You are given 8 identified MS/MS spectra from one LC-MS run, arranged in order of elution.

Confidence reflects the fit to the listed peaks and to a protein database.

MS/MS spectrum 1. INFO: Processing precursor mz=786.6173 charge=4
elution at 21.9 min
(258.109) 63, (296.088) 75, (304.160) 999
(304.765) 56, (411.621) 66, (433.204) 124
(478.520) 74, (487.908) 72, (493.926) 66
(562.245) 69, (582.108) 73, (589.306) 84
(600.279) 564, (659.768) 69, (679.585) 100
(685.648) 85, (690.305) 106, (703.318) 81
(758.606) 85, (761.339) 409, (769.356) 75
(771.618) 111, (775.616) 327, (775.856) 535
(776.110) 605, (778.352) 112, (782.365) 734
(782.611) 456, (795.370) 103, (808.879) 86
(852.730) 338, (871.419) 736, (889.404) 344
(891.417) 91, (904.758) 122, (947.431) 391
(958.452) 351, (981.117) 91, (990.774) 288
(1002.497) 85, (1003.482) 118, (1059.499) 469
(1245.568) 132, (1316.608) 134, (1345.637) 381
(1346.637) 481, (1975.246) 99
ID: TSNERPGSGQGQGRDRDTQNLQAQEEER
Match confidence: fairly confident, 90%
PTMs: none; Protein's organism: Homo sapiens
Explained peaks: 304.160 [y2] | 433.204 [y3] | 562.245 [y4] | 690.305 [y5] | 761.339 [y6] | 889.404 [y7] | 1002.497 [y8] | 1345.637 [y11] | 808.879 [y13++] | 852.730 [y23+++] | 904.758 [y24+++] | 600.279 [b12++] | 947.431 [b26+++] | 782.365 [p-NH3++++] | 258.109 [int(QE)] | 782.611 [p-NH3++++ isotope] | 1346.637 [y11 isotope]

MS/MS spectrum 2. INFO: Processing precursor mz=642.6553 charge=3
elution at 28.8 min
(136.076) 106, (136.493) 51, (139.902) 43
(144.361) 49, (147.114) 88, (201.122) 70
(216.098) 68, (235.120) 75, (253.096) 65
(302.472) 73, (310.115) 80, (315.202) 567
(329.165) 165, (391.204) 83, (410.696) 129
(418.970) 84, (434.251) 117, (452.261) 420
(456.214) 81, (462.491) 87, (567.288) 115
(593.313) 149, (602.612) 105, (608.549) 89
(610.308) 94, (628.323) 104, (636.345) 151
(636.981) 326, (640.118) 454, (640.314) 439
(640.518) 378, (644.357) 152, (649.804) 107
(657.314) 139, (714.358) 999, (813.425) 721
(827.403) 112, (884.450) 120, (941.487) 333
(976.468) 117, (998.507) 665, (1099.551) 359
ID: [Carbamyl]-KRGPSEETGGAVFDHPAK
Match confidence: confident, 99%
PTMs: carbamylation on the N-terminus; Protein's organism: Homo sapiens
Explained peaks: 147.114 [y1] | 315.202 [y3] | 452.261 [y4] | 567.288 [y5] | 714.358 [y6] | 813.425 [y7] | 941.487 [y9] | 998.507 [y10] | 1099.551 [y11] | 827.403 [b7] | 201.122 [y2-NH3] | 434.251 [y4-H2O] | 456.214 [b8-NH3++] | 636.981 [p-NH3+++] | 216.098 [int(TGG)] | 235.120 [int(HP)]

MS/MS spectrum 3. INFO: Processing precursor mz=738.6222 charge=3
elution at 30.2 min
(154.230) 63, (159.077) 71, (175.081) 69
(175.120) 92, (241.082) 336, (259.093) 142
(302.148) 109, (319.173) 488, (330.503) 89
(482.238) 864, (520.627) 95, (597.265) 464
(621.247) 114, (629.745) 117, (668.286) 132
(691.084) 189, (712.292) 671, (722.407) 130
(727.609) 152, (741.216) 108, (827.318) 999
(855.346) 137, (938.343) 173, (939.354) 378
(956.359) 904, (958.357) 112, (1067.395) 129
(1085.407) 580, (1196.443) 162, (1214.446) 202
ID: [Carbamyl]-KFNHDGEEEEEDDDYGSR
Match confidence: confident, 99%
PTMs: carbamylation on the N-terminus; Protein's organism: Homo sapiens
Explained peaks: 175.120 [y1] | 482.238 [y4] | 597.265 [y5] | 712.292 [y6] | 827.318 [y7] | 956.359 [y8] | 1085.407 [y9] | 1214.446 [y10] | 319.173 [b2] | 938.343 [y8-H2O] | 1067.395 [y9-H2O] | 1196.443 [y10-H2O] | 302.148 [b2-NH3] | 668.286 [b5-NH3] | 621.247 [b10-NH3++] | 241.082 [int(EE-H2O)] | 259.093 [int(EE)]

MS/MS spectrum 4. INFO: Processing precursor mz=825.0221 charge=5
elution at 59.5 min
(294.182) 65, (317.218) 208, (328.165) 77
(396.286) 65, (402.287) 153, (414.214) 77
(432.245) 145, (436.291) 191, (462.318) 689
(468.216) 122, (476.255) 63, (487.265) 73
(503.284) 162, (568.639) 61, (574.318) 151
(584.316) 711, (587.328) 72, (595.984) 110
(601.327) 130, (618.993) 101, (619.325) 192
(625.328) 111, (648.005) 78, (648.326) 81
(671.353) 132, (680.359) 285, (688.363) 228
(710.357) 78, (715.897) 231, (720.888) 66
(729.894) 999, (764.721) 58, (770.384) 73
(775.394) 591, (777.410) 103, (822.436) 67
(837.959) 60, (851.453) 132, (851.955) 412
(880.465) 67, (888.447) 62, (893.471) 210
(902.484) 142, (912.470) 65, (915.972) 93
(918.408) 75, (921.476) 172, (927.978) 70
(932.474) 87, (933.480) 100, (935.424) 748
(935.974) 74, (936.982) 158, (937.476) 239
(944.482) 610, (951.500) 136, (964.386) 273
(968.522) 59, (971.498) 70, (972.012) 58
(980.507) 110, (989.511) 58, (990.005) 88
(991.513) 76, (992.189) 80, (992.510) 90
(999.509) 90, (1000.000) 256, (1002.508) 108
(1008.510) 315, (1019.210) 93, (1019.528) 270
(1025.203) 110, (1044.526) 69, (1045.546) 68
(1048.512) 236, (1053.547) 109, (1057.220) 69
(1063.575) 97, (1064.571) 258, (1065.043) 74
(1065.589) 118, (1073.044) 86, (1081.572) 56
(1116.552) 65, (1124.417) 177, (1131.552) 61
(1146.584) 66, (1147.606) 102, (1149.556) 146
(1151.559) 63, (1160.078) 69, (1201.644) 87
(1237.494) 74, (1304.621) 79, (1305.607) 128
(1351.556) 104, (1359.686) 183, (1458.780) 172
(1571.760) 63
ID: SSLREHLQIHTGVPFTSSQQGESRVPLTLC[Carbamidomethyl]SNAADLGK
Match confidence: confident, 99%
PTMs: carbamidomethylation on C30; Protein's organism: Homo sapiens
Explained peaks: 317.218 [y3] | 432.245 [y4] | 503.284 [y5] | 574.318 [y6] | 688.363 [y7] | 775.394 [y8] | 935.424 [y9] | 468.216 [y9++] | 1048.512 [y10] | 1149.556 [y11] | 851.453 [y16++] | 915.972 [y17++] | 944.482 [y18++] | 1008.510 [y19++] | 710.357 [b6] | 951.500 [b8] | 476.255 [b8++] | 1201.644 [b10] | 601.327 [b10++] | 680.359 [b12++] | 1458.780 [b13] | 729.894 [b13++] | 851.955 [b15++] | 902.484 [b16++] | 989.511 [b18++] | 1053.547 [b19++] | 888.447 [b24+++] | 921.476 [b25+++] | 991.513 [b27+++] | 1025.203 [b28+++] | 1131.552 [y11-H2O] | 935.974 [y18-NH3++] | 999.509 [y19-H2O++] | 1000.000 [y19-NH3++] | 671.353 [b12-H2O++] | 720.888 [b13-H2O++] | 893.471 [b16-H2O++] | 936.982 [b17-H2O++] | 937.476 [b17-NH3++] | 980.507 [b18-H2O++] | 1044.526 [b19-H2O++] | 990.005 [b18++ isotope]
Looks chimeric with: LWNLC[Carbamidomethyl]PDNMEAC[Carbamidomethyl]K, charge 2, m/z 825.86; its peaks: 414.214 [b3] | 964.386 [y8] | 1124.417 [y9] | 1237.494 [y10]

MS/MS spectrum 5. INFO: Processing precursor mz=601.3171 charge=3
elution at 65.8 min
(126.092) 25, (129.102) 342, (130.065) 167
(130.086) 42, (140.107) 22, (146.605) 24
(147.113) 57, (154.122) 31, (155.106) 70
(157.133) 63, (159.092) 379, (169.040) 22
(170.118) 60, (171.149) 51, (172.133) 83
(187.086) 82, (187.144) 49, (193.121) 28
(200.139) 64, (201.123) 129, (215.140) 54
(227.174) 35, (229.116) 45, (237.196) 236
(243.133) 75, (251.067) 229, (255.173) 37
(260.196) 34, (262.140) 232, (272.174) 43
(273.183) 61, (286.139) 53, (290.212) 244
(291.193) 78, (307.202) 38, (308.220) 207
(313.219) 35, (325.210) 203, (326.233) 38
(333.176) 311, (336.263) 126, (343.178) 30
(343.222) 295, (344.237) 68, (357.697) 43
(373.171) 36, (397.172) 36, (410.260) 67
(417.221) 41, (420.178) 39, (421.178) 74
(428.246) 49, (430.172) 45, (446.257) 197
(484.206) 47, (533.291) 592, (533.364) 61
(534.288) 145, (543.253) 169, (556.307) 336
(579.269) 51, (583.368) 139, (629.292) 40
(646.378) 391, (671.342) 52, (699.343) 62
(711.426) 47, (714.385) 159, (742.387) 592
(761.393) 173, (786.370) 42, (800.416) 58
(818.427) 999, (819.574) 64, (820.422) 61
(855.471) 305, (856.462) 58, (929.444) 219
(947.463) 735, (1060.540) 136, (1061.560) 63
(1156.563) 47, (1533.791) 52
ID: AKLDGAWLEGDLSLADK
Match confidence: confident, 99%
PTMs: none; Protein's organism: Homo sapiens
Explained peaks: 147.113 [y1] | 262.140 [y2] | 333.176 [y3] | 446.257 [y4] | 533.291 [y5] | 646.378 [y6] | 761.393 [y7] | 818.427 [y8] | 947.463 [y9] | 1060.540 [y10] | 200.139 [b2] | 313.219 [b3] | 428.246 [b4] | 556.307 [b6] | 742.387 [b7] | 855.471 [b8] | 1156.563 [b11] | 129.102 [y1-H2O] | 130.086 [y1-NH3] | 800.416 [y8-H2O] | 929.444 [y9-H2O] | 201.123 [int(LS)] | 215.140 [int(LE-CO)] | 229.116 [int(LD)] | 243.133 [int(LE)] | 286.139 [int(LDG)] | 373.171 [int(GDLS)] | 430.172 [int(DGAW)] | 159.092 [W immonium]

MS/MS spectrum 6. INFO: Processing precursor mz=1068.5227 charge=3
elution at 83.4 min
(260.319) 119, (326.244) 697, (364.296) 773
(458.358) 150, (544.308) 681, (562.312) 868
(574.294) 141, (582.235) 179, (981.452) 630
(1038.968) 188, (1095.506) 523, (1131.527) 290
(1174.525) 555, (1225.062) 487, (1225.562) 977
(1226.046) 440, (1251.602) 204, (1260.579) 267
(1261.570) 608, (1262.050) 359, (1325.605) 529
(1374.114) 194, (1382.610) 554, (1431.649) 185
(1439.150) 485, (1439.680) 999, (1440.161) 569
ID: VLILDEATSALDVQC[Carbamidomethyl]EQALQDWNSRGDR as its M+1 isotope
Match confidence: fairly confident, 90%
PTMs: carbamidomethylation on C15; Protein's organism: Homo sapiens
Explained peaks: 981.452 [y16++] | 1038.968 [y17++] | 1095.506 [y18++] | 1174.525 [y20++] | 1225.062 [y21++] | 1260.579 [y22++] | 1382.610 [y24++] | 1439.150 [y25++] | 326.244 [b3] | 1374.114 [y24-NH3++] | 1225.562 [y21++ isotope]

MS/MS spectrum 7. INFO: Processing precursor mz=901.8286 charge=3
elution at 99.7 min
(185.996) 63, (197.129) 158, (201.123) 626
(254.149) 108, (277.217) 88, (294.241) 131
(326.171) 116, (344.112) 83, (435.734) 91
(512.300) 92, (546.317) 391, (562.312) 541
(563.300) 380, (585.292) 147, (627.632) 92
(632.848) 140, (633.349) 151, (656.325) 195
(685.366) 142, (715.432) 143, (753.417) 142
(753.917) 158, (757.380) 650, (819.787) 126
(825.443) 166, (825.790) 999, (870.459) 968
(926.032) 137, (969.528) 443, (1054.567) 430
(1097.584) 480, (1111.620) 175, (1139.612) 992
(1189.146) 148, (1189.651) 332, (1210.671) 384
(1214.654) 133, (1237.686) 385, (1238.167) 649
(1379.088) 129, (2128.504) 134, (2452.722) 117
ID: DLPVGLEELRQLELQVLTAHSWR as its M+1 isotope
Match confidence: fairly confident, 90%
PTMs: none
Explained peaks: 585.292 [y4] | 656.325 [y5] | 757.380 [y6] | 870.459 [y7] | 435.734 [y7++] | 969.528 [y8] | 1097.584 [y9] | 1210.671 [y10] | 1054.567 [y17++] | 1139.612 [y19++] | 1189.146 [y20++] | 1237.686 [y21++] | 326.171 [b3] | 201.123 [a2] | 197.129 [int(PV)] | 254.149 [int(PVG)] | 1189.651 [y20++ isotope]

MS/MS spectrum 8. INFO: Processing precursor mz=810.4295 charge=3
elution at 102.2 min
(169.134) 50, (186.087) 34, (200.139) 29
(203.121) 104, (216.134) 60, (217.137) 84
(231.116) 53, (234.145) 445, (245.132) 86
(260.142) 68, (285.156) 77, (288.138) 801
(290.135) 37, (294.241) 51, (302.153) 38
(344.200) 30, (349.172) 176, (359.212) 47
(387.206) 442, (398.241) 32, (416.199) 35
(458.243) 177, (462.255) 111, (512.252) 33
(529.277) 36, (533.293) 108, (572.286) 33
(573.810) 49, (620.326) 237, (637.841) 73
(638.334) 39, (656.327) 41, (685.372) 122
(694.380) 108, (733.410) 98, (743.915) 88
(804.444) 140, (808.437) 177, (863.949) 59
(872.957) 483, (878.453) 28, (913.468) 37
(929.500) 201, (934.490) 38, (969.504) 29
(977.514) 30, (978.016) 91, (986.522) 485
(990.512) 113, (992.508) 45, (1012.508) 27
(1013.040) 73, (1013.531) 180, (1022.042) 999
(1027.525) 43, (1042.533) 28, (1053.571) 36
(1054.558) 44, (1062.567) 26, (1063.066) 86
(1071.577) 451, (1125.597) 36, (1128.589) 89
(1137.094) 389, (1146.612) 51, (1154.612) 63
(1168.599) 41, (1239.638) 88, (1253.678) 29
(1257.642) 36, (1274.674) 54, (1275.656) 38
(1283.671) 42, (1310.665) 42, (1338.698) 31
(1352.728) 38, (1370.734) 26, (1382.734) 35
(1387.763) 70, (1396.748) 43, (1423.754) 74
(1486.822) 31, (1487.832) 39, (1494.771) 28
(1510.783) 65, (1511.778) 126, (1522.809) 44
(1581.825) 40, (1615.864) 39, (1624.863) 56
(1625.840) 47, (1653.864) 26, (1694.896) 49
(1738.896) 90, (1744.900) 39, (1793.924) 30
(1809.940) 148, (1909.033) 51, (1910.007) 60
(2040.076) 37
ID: [Carbamyl]-IMVANIEEVLQRGEALSALDSK
Match confidence: confident, 99%
PTMs: carbamylation on the N-terminus; Protein's organism: Homo sapiens
Explained peaks: 234.145 [y2] | 349.172 [y3] | 462.255 [y4] | 533.293 [y5] | 620.326 [y6] | 733.410 [y7] | 804.444 [y8] | 990.512 [y10] | 1146.612 [y11] | 573.810 [y11++] | 1274.674 [y12] | 637.841 [y12++] | 1387.763 [y13] | 694.380 [y13++] | 1486.822 [y14] | 743.915 [y14++] | 1615.864 [y15] | 808.437 [y15++] | 1744.900 [y16] | 872.957 [y16++] | 929.500 [y17++] | 986.522 [y18++] | 1022.042 [y19++] | 1071.577 [y20++] | 1137.094 [y21++] | 288.138 [b2] | 387.206 [b3] | 458.243 [b4] | 572.286 [b5] | 685.372 [b6] | 1042.533 [b9] | 1283.671 [b11] | 1625.840 [b14] | 1809.940 [b16] | 216.134 [y2-H2O] | 302.153 [y6-NH3++] | 1257.642 [y12-NH3] | 1370.734 [y13-NH3] | 863.949 [y16-H2O++] | 977.514 [y18-H2O++] | 978.016 [y18-NH3++] | 1013.040 [y19-H2O++] | 1013.531 [y19-NH3++] | 1062.567 [y20-H2O++] | 1063.066 [y20-NH3++] | 260.142 [a2] | 359.212 [a3] | 186.087 [int(AN)] | 203.121 [int(MV-CO)] | 231.116 [int(MV)] | 285.156 [int(VAN)] | 398.241 [int(VANI)] | 416.199 [int(MVAN)] | 1487.832 [y14 isotope]

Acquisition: The sample was taken from Homo sapiens. Protease used: trypsin. Fragment ions were generated by HCD.